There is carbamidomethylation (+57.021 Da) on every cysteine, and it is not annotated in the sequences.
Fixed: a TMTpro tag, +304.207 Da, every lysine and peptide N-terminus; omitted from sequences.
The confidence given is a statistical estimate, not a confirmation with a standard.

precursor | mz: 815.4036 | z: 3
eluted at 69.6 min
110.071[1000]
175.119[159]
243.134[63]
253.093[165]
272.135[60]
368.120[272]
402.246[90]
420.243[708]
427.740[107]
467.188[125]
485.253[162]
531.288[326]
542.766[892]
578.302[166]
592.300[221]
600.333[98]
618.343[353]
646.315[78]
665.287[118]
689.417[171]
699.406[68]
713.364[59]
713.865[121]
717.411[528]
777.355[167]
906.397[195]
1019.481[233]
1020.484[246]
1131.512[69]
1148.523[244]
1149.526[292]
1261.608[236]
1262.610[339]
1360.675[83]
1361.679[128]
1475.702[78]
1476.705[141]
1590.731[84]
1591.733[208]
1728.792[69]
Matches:
- DPTVHDDVLELEMDELNR, probability 0.99
Modifications: only the fixed ones
Molecular formula: C97[13C]7H167N25[15N]2O38S
Monoisotopic mass: 2443.1862 Da
Error: +1.1 ppm
Intensity explained: 91%
Organism: Homo sapiens
Order not fixed by the main ion series: P2-T3, L16-N17
Interpreted peaks:
175.119  y1
402.246  y3
531.288  y4
646.315  y5
777.355  y6
906.397  y7
1019.481  y8
1148.523  y9
1261.608  y10
1360.675  y11
1475.702  y12
1590.731  y13
420.243  b1
618.343  b3
717.411  b4
427.740  b5++
485.253  b6++
542.766  b7++
592.300  b8++
713.364  b10++
272.135  y2-NH3
600.333  b3-H2O
699.406  b4-H2O
689.417  a4
243.134  internal-LE
253.093  internal-HD
368.120  internal-HDD
467.188  internal-VHDD
665.287  internal-PTVHDD
110.071  imm. H
1020.484  y8 M+1
1149.526  y9 M+1
1262.610  y10 M+1
1361.679  y11 M+1

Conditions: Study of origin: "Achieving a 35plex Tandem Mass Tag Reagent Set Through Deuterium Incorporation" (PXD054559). Sample source (organism): Homo sapiens. The sample: material: cells. The digestion used trypsin. The peptide ions were fragmented by HCD.